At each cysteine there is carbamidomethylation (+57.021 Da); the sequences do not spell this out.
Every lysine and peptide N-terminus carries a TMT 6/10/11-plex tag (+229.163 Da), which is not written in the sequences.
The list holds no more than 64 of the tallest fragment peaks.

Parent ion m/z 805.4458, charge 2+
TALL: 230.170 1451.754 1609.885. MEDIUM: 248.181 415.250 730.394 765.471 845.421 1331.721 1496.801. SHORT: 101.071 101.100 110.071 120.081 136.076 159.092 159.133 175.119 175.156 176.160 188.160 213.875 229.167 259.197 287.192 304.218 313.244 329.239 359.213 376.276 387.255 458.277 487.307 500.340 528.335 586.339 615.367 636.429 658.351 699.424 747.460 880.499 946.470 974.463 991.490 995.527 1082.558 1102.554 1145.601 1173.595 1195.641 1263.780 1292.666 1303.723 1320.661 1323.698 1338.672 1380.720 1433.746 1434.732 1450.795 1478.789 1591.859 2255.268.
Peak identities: 636.429 y3 +KFL, 765.471 y4 +E, 880.499 y5 +D, 995.527 y6 +D, 1082.558 y7 +S, 1195.641 y8 +L, 1323.698 y9 +Q, 287.192 b1 +G, 415.250 b2 +Q, 528.335 b3 +L, 615.367 b4 +S, 730.394 b5 +D, 845.421 b6 +D, 974.463 b7 +E, 1331.721 b8 +K, 1478.789 b9 +F, 747.460 y4-H2O, 259.197 a1, 387.255 a2, 500.340 a3, 946.470 a7, 1303.723 a8, 1450.795 a9, 1609.885 precursor, 101.071 imm. Q, 120.081 imm. F, 230.170 intact tag
Assignment: GQLSDDEKFL
Chance of being right: 0.99
Elemental formula: C66[13C]8H118N14[15N]2O23
Calculated mass: 1608.8765 Da
Bond coverage: 9 of 9
From protein: Myosin-11 (MYH11, P35749)
Protein positions: 5-14
Measured neutral mass: 1608.877 Da
Specificity: one end was not made by the enzyme
Stretches of unproven order: none

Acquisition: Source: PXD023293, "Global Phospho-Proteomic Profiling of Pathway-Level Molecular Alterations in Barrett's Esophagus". Sampled organism(s): Homo sapiens. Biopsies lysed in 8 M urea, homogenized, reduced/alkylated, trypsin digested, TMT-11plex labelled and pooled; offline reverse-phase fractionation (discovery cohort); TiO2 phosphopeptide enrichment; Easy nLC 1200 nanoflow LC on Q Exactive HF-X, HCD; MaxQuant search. Experimental condition: material: esophageal biopsy; multiplexed: Barrett's esophagus, paired adjacent normal and non-Barrett's control biopsies. Proteolysis was carried out with trypsin. Instrument = Q Exactive HF-X. Fragments with a clear isotope pattern were recalculated as singly charged ions.